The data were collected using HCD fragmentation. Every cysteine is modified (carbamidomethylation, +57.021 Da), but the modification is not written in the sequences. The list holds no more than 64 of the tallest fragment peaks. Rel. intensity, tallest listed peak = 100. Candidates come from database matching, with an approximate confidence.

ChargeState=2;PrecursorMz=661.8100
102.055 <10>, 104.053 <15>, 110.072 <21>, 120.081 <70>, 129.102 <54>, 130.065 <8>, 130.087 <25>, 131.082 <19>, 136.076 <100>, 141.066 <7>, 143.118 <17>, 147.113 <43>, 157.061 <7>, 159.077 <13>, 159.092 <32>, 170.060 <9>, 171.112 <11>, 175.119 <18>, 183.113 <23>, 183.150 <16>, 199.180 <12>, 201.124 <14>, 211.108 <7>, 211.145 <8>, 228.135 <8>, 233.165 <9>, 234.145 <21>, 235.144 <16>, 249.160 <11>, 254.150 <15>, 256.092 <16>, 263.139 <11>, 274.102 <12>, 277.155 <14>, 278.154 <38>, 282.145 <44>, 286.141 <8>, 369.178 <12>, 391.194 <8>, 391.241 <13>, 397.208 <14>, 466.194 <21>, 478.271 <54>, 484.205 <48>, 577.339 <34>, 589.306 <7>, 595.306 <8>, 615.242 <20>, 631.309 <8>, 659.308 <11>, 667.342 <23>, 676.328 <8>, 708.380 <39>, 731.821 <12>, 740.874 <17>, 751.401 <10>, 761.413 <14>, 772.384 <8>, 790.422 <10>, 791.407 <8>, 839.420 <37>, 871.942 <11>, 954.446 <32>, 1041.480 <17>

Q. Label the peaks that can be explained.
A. 147.113 is y1, 278.154 is y2, 391.241 is y3, 478.271 is y4, 577.339 is y5, 708.380 is y6, 839.420 is y7, 954.446 is y8, 1041.480 is y9, 211.108 is b2, 282.145 is b3, 369.178 is b4, 484.205 is b5, 615.242 is b6, 129.102 is y1-H2O, 130.087 is y1-NH3, 466.194 is b5-H2O, 183.113 is a2, 254.150 is a3, 131.082 is internal-AS-CO, 141.066 is internal-AS-H2O, 143.118 is internal-VA-CO, 159.077 is internal-AS, 171.112 is internal-VA, 201.124 is internal-SL, 256.092 is internal-ASD-H2O, 274.102 is internal-ASD, 104.053 is immonium M

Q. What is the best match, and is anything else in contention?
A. [-17.0265]-QVASDMMVSLMK
Certainty: 99%
Competing matches: none in contention